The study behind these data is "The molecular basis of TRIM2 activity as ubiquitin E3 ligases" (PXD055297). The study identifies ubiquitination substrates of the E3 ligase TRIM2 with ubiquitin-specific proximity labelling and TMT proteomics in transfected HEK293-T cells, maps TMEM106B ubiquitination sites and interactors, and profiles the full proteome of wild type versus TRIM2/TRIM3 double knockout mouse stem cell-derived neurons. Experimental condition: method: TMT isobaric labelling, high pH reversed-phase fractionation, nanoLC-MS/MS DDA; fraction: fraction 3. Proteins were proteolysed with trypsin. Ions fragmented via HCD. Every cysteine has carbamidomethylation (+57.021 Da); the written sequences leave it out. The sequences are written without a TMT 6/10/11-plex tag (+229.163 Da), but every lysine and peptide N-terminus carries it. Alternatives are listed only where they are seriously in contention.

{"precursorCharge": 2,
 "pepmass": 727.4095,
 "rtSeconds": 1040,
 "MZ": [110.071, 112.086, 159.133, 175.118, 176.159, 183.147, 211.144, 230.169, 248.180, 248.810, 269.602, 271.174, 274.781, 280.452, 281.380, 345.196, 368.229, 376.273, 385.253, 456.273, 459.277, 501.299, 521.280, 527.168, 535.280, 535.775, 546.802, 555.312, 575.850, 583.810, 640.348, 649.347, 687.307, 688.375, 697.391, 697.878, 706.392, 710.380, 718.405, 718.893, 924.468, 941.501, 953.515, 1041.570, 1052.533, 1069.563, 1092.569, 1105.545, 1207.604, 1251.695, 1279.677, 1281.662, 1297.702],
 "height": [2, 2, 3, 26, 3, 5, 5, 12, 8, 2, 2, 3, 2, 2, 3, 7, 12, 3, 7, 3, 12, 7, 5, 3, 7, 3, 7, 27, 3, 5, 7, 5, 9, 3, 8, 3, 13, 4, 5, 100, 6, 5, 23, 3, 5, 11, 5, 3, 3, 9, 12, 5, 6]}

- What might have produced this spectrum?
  {"DRPSQQQPLR": "strong"}

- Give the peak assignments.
  112.086 = imm(R-NH3) | 175.118 = y1 | 183.147 = internal PL-CO | 211.144 = internal PL | 230.169 = cleaved tag | 271.174 = y2-NH3 | 345.196 = b1 | 368.229 = y3-NH3 | 385.253 = y3 | 501.299 = b2 | 535.280 = b7++ | 546.802 = y9-NH3++ | 555.312 = y9++ | 583.810 = b8++ | 640.348 = b9++ | 718.405 = precursor-H2O++ | 718.893 = precursor-NH3++ | 924.468 = b6-NH3 | 941.501 = b6 | 953.515 = y8 | 1052.533 = b7-NH3 | 1069.563 = b7 | 1251.695 = a9 | 1279.677 = b9

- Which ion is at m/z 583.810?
  m/z 583.810 is b8++: the first 8 residues (DRPSQQQP), charge 2+.

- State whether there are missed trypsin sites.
  Zero missed sites.

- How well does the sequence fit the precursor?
  Computed m/z 727.4073, giving +3.0 ppm error.